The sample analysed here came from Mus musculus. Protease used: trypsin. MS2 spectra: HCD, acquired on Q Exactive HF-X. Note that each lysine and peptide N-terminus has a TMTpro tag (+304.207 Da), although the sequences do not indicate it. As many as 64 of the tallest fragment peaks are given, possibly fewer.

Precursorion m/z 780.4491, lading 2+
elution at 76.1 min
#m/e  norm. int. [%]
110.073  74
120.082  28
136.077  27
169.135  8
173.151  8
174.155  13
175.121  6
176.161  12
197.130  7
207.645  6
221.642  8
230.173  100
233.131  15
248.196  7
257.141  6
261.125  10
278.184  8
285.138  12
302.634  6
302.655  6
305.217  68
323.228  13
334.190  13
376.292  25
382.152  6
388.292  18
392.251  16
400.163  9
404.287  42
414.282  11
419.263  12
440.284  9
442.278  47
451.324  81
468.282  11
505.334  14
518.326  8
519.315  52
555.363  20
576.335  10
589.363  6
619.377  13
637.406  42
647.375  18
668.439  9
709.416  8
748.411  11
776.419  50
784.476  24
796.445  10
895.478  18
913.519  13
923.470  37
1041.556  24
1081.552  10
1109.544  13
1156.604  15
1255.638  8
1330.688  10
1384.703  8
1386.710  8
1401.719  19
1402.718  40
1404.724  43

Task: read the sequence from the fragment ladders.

At charge 2+, a precursor m/z of 780.4491 gives a neutral mass of 1558.884 Da.

y ladder (C-terminus first), start = water + proton (19.018):
y1 451.324: +432.306 = K(+304.21)
y2 637.406: +186.082 = W
y3 784.476: +147.070 = F
y4 913.519: +129.043 = E
y 1156.604: +243.085 = possibly D + Q, or E + N, or G + W
What remains between the final y ion and the whole peptide (MH+)? 403.29 = V with the terminal +304.21

Take a proton (1.007) as the start and read the b series from the N-terminus:
b1 404.287: +403.280 = V with the terminal +304.21
b2 519.315: +115.028 = D
b3 576.335: +57.020 = G
b4 647.375: +71.040 = A
b5 776.419: +129.044 = E
Difference between MH+ less water and the last b ion: 765.46 = an open gap

It matches VDGAEFWK, which is 1558.864 Da by calculation.

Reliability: 99%
Assigned peaks: 451.324 y(1)+ | 637.406 y(2)+ | 784.476 y(3)+ | 913.519 y(4)+ | 1156.604 y(7)+ | 404.287 b(1)+ | 519.315 b(2)+ | 576.335 b(3)+ | 647.375 b(4)+ | 776.419 b(5)+ | 376.292 a(1)+ | 619.377 a(4)+ | 120.082 immonium F | 305.217 tag ion